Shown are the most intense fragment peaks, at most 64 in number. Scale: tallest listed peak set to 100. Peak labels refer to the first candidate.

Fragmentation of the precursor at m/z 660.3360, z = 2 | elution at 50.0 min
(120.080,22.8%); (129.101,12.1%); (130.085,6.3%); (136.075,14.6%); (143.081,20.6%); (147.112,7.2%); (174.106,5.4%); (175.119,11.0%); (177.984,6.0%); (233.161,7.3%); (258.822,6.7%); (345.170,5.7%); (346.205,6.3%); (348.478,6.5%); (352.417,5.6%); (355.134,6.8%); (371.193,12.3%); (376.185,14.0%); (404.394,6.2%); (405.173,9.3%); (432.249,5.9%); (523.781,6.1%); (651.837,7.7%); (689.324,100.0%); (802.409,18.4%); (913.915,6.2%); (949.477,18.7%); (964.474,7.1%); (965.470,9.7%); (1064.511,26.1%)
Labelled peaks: {"147.112": "y1", "346.205": "y3", "689.324": "y6", "345.170": "y6 2+", "802.409": "y7", "949.477": "y8", "1064.511": "y9", "143.081": "b2", "371.193": "b4", "129.101": "y1-H2O", "130.085": "y1-NH3", "376.185": "internal-LDF", "120.080": "immonium F"}
Likeliest peptide: AALDFLPMDQAK, 99%
Modified residues: none; Molecular formula: C59H94N14O18S; Calculated monoisotopic mass: 1318.6591 Da; Precursor error: -1.3 ppm; Explained intensity: 68%; Backbone bonds with an ion: 7 of 11; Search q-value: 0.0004; Source protein: UDP-Glucose Glycoprotein glucosylTransferase (uggt-1, Q9GPA0); Precursor neutral mass: 1318.657 Da; Order not shown by the fragments: P7-D9, Q10-A11

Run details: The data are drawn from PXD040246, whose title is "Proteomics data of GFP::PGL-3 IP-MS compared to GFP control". The sample material stems from Caenorhabditis elegans. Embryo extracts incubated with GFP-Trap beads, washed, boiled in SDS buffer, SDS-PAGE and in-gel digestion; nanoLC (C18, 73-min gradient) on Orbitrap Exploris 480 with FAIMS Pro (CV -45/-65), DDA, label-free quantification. Digestion was done with trypsin. MS instrument: Orbitrap Exploris 480 | fragmentation: HCD.